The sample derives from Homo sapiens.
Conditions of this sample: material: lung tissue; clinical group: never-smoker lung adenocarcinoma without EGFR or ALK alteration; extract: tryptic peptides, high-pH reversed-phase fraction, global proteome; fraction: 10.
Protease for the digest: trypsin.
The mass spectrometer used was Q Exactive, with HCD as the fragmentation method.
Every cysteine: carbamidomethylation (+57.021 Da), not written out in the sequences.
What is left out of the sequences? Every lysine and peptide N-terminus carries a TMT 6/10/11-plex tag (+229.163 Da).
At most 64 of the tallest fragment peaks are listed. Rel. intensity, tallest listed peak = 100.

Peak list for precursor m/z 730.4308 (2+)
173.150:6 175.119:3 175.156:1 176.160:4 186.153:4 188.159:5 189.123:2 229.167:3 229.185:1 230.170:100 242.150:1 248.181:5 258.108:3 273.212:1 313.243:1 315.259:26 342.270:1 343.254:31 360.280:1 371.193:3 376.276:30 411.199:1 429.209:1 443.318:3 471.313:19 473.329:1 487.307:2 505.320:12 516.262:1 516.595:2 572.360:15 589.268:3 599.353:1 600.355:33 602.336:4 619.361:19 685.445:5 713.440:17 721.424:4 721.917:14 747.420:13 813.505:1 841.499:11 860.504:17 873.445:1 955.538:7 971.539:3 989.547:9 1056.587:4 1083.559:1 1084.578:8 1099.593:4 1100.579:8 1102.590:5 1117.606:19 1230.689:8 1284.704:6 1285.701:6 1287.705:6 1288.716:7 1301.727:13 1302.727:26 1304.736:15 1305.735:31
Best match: IQELQNEK, probability 99%
Mods: only the fixed ones | Formula: C58[13C]8H112N14[15N]2O20 | Share of listed intensity explained: 72% | Cleavages seen: 7 of 7 | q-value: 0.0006 | Precursor neutral mass: 1458.847 Da | Order taken from the database: none
Identified fragments:
230.170: tag ion
242.150: int(LQ)
258.108: int(QE)
315.259: a1
343.254: b1
371.193: int(QEL)
376.276: y1
443.318: a2
471.313: b2
487.307: y2-H2O
505.320: y2
572.360: a3
600.355: b3
602.336: y3-NH3
619.361: y3
685.445: a4
713.440: b4
721.424: precursor-H2O 2+
721.917: precursor-NH3 2+
747.420: y4
813.505: a5
841.499: b5
860.504: y5
955.538: b6
971.539: y6-H2O
989.547: y6
1056.587: a7
1084.578: b7
1099.593: y7-H2O
1100.579: y7-NH3
1117.606: y7